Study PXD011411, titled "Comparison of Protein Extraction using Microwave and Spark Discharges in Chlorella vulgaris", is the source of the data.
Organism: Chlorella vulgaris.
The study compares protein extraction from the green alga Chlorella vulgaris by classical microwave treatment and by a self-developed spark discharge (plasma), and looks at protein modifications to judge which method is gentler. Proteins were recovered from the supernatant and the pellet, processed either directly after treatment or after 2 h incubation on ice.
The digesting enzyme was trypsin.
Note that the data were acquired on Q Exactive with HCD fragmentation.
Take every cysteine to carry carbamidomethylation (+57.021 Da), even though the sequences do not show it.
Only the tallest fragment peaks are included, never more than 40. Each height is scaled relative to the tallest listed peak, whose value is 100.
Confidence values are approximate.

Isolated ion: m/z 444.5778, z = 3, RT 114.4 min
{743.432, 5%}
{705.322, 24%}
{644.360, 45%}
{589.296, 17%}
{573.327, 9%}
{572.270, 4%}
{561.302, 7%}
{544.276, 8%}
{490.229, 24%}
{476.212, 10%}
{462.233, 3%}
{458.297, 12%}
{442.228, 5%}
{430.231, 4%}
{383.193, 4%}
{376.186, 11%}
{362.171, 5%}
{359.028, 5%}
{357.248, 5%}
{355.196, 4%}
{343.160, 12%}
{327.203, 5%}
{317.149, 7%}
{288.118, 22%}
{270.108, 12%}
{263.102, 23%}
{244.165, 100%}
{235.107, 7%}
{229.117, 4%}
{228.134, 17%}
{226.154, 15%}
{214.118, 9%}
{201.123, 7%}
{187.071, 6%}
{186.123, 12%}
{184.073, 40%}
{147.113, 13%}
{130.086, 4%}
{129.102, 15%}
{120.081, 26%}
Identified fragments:
ion	m/z
y1	147.113
y2	244.165
y3	357.248
y4	458.297
y5	573.327
y6	644.360
y7	743.432
b2	263.102
b3	376.186
b4	490.229
b5	589.296
y1-18	129.102
y1-17	130.086
y2-18	226.154
b5-17	572.270
a2	235.107
a4	462.233
a5	561.302
internal-NV-28	186.123
internal-AD	187.071
internal-DI-28	201.123
internal-NV	214.118
internal-IN	228.134
internal-DI	229.117
internal-ADT-18	270.108
internal-ADT	288.118
internal-INV	327.203
internal-DIN	343.160
internal-DINV	442.228
imm. F	120.081
Peptide call: FDINVVADTLPK
Chance of being right: 0.99
Not ruled out: -
Molecular formula: C61H98N14O19
Precursor error: -1.3 ppm
Intensity explained: 80%
Residues whose order the peaks leave open: F1-D2